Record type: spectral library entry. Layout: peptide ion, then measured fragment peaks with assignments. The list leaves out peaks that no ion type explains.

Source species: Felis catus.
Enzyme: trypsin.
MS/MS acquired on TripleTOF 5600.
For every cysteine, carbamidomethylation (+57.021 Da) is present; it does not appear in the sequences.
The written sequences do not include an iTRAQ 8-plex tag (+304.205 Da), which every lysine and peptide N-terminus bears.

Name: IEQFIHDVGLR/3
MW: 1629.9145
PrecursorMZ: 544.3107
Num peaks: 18
110.0725 57 H immonium
158.0938 14 y1-NH3
175.1199 23 y1
305.2102 48 tag ion
328.2015 9 y3-NH3
348.6920 15 y6(2+)
390.2953 13 a1
418.2930 100 b1
444.2910 71 y4
519.3364 10 a2
547.3322 54 b2
559.3143 37 y5
675.4048 23 b3
696.3782 63 y6
809.4641 7 y7
822.4638 19 b4
935.5423 8 b5
956.5179 8 y8
Probability: 0.99

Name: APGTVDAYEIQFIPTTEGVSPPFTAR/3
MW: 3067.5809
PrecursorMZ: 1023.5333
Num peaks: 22
136.0755 28 Y immonium
175.1191 17 y1
242.1516 13 internal IQ
276.1342 6 internal QF
282.1440 6 internal SPP
293.1133 14 internal YE
376.2466 100 b1
541.2651 6 internal PGTVDA
631.3650 6 b4
671.3478 14 y6-NH3
688.3839 36 y6
775.4042 27 y7
845.4680 5 b6
916.5023 12 b7
931.5005 17 y9
1079.5770 6 b8
1161.5836 6 y11
1208.6111 26 b9
1341.6653 7 y13-H2O
1359.7041 94 y13
1449.7802 5 b11
1472.7982 5 y14
Probability: 0.99

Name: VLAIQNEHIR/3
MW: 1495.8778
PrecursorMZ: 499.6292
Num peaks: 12
110.0727 49 H immonium
175.1197 26 y1
288.2062 12 y2
305.2118 45 tag ion
376.2878 17 a1
404.2829 100 b1
425.2639 16 y3
517.3649 75 b2
588.4086 37 b3
668.3557 18 y5
779.3650 14 y6-NH3
796.3981 25 y6
Probability: 0.99